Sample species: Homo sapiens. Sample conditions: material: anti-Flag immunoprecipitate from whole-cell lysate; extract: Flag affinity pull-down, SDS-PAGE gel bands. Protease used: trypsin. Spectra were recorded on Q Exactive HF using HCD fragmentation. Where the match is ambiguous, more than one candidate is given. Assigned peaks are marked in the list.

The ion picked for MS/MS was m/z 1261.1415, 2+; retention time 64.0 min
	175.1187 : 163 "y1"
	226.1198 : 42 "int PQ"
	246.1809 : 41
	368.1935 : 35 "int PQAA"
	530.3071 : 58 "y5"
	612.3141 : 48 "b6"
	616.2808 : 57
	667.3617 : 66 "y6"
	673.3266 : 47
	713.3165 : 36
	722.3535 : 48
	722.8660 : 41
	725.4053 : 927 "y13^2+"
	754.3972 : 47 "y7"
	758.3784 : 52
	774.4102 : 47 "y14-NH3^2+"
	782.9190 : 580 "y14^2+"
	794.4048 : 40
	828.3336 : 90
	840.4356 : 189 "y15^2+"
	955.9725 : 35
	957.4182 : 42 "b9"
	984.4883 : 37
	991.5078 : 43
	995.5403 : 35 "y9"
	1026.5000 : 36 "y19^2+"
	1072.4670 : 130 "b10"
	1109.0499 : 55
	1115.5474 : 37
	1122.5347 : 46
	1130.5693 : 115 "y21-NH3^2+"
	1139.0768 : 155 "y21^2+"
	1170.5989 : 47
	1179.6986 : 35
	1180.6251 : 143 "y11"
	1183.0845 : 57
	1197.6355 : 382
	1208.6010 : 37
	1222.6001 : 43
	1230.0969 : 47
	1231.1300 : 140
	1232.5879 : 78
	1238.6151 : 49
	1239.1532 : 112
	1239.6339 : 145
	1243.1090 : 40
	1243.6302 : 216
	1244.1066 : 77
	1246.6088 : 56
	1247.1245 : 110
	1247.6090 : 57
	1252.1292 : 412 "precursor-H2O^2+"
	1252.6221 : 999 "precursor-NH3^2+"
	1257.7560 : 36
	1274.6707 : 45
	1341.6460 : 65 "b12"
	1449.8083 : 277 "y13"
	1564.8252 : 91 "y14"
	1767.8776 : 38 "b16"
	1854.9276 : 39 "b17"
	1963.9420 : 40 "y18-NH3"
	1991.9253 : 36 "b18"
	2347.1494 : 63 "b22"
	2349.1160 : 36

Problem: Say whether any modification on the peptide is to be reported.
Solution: No, there is none to report.

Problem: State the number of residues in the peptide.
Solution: Residue count: 23.

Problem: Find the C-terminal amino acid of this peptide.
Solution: Arginine, R.

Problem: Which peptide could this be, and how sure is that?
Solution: MLPQAATEDDIRGQLQSHGVQAR
Certainty: 99%
Not ruled out: none in contention